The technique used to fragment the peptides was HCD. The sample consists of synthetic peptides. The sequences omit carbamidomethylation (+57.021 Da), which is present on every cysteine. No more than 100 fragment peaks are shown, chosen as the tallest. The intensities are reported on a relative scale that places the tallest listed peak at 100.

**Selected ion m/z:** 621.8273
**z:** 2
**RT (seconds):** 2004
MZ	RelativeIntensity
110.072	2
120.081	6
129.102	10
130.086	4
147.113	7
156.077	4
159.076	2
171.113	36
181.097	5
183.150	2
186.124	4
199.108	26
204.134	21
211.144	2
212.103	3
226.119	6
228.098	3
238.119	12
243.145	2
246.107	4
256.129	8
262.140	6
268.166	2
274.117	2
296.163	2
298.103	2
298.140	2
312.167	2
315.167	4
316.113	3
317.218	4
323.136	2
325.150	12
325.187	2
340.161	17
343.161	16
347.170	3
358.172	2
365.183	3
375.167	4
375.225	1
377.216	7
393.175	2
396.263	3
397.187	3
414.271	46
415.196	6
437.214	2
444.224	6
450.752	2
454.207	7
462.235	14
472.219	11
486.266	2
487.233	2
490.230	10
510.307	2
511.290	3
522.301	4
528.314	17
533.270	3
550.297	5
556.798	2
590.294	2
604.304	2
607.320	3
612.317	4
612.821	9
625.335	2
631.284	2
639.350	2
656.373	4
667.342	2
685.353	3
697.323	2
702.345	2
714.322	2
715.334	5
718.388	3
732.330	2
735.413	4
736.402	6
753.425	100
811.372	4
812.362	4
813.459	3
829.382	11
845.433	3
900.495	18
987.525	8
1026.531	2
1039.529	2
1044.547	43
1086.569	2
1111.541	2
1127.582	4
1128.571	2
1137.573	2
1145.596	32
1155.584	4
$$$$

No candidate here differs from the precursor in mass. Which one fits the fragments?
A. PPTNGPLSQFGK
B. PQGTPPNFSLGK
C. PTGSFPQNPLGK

PTGSFPQNPLGK, choice C. Compare the matched b and y ions: 5 for A, 6 for B and 20 for C.

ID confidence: 99%
Fragment matches: [(120.081, "immonium F"), (129.102, "y1-H2O"), (130.086, "y1-NH3"), (147.113, "y1"), (159.076, "int(TG)"), (171.113, "a2"), (181.097, "b2-H2O"), (183.150, "int(PL-CO)"), (186.124, "y2-H2O"), (199.108, "b2"), (204.134, "y2"), (211.144, "int(PL)"), (212.103, "int(NP)"), (226.119, "int(PQ)"), (228.098, "int(TGS-H2O)"), (238.119, "b3-H2O"), (246.107, "int(TGS)"), (256.129, "b3"), (268.166, "int(PLG)"), (315.167, "a4"), (317.218, "y3"), (325.150, "b4-H2O"), (325.187, "int(NPL)"), (340.161, "int(PQN)"), (343.161, "b4"), (377.216, "y7++"), (393.175, "int(TGSF)"), (396.263, "y4-H2O"), (414.271, "y4"), (437.214, "int(PQNP)"), (450.752, "y8++"), (462.235, "a5"), (472.219, "b5-H2O"), (487.233, "int(FPQN)"), (490.230, "b5"), (511.290, "y5-NH3"), (528.314, "y5"), (550.297, "int(PQNPL)"), (607.320, "int(PQNPLG)"), (612.821, "prec-H2O++"), (639.350, "y6-NH3"), (656.373, "y6"), (715.334, "b7"), (736.402, "y7-NH3"), (753.425, "y7"), (811.372, "b8-H2O"), (812.362, "b8-NH3"), (829.382, "b8"), (900.495, "y8"), (987.525, "y9"), (1026.531, "y10-H2O"), (1039.529, "b10"), (1044.547, "y10"), (1127.582, "y11-H2O"), (1128.571, "y11-NH3"), (1145.596, "y11")]